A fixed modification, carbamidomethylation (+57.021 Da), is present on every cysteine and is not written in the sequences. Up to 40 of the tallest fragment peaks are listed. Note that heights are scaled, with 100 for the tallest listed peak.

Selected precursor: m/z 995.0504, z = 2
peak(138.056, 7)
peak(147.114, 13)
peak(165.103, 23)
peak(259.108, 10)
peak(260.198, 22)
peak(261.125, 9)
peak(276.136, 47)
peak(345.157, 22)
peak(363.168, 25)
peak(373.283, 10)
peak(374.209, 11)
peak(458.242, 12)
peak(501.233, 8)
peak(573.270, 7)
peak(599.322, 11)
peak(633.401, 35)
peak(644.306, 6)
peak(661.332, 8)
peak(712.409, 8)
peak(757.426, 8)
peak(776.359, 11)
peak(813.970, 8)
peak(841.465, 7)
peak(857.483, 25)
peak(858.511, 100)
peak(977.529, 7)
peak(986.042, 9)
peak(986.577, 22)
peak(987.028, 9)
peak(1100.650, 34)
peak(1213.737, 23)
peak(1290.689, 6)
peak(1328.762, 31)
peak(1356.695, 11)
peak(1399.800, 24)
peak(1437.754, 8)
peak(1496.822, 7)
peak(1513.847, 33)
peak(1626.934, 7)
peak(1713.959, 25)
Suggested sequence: FQSLNADINKPGAPYILK 0.99
Modifications: none; Molecular formula: C92H145N23O26; Precursor error: +6.6 ppm; Explained intensity: 85%; Backbone bonds with an ion: 12 of 17; Measured neutral mass: 1988.086 Da; Order not fixed by the main ion series: F1-Q2, N9-K10, P11-A13, P14-Y15
Fragment matches:
858.51: y8+
276.14: b2+
633.40: y5+
1100.65: y10+
1513.85: y14+
1328.76: y12+
857.48: y16++
1713.96: y16+
363.17: b3+
1399.80: y13+
1213.74: y11+
345.16: b3-H2O+
260.20: y2+
147.11: y1+
458.24: b4-H2O+
599.32: internal-PGAPYI
776.36: b7+
1356.70: b13+
374.21: internal-PYI
259.11: b2-NH3+
373.28: y3+
986.04: prec-H2O++
261.13: internal-PY
661.33: b6+
813.97: y15++
757.43: y14++
573.27: b5-NH3+
1626.93: y15+
1496.82: y14-NH3+
644.31: b6-NH3+

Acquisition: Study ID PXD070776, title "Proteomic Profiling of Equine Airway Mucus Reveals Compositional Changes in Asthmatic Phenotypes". Sample: Equus caballus. Recorded for this sample: material: airway mucus from bronchoalveolar lavage fluid; extract: Alcian Blue precipitated mucus pellet, FASP tryptic digest. Digest: trypsin. Instrument: Q Exactive HF, HCD.